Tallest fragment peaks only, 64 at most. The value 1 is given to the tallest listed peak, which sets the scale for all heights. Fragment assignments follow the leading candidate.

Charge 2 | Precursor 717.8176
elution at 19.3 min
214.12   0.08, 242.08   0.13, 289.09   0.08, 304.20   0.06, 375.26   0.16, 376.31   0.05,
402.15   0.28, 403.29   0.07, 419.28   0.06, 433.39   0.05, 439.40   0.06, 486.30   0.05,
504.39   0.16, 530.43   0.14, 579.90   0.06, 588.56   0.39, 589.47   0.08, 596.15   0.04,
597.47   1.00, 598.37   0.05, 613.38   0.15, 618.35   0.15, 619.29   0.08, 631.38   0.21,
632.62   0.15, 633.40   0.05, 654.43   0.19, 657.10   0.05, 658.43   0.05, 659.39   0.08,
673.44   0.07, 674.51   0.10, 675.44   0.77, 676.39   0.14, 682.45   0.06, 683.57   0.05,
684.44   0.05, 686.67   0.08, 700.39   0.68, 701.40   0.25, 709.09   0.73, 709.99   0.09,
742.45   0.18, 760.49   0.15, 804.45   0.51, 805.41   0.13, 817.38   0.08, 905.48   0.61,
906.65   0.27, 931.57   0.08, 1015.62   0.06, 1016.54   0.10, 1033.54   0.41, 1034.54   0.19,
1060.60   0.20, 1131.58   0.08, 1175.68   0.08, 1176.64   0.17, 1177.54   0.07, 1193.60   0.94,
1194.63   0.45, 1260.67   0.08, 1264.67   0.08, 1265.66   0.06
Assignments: 214.12 (a2); 304.20 (y2); 375.26 (y3); 376.31 (y3 iso1); 402.15 (b3); 403.29 (b3 iso1); 486.30 (y4-H2O); 504.39 (y4); 530.43 (b4); 588.56 (y10-H2O++); 597.47 (y10++); 613.38 (b5-H2O); 618.35 (y5); 631.38 (b5); 658.43 (y6-NH3); 675.44 (y6); 676.39 (y6 iso1); 709.09 (prec-H2O++); 742.45 (b6-H2O); 760.49 (b6); 804.45 (y7); 805.41 (y7 iso1); 817.38 (b7); 905.48 (y8); 906.65 (y8 iso1); 931.57 (b8); 1015.62 (y9-H2O); 1016.54 (y9-NH3); 1033.54 (y9); 1034.54 (y9 iso1); 1060.60 (b9); 1131.58 (b10); 1175.68 (y10-H2O); 1176.64 (y10-NH3); 1177.54 (y10-NH3 iso1); 1193.60 (y10); 1194.63 (y10 iso1); 1260.67 (b11); 1264.67 (y11); 1265.66 (y11 iso1)
Putative IDs: {"[Carbamidomethyl]-LAC[Carbamidomethyl]QTEGNEAER": "85%", "other": "15%"}
Elemental formula: C55H91N19O24S | Theoretical neutral mass: 1433.6205 Da | Error: +0.1 ppm | Matched intensity: 79% | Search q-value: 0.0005 | Stretches of unproven order: none

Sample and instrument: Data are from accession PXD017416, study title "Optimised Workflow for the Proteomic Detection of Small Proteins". The sample was prepared from Bacillus subtilis subsp. subtilis str. 168. Recorded for this sample: strain: 168 trp+; material: cells; extract: trypsin digest; method: LTQ Orbitrap Elite, CID. The proteins underwent trypsin digestion. Fragmentation = CID. Fragment tolerance: 0.5 m/z.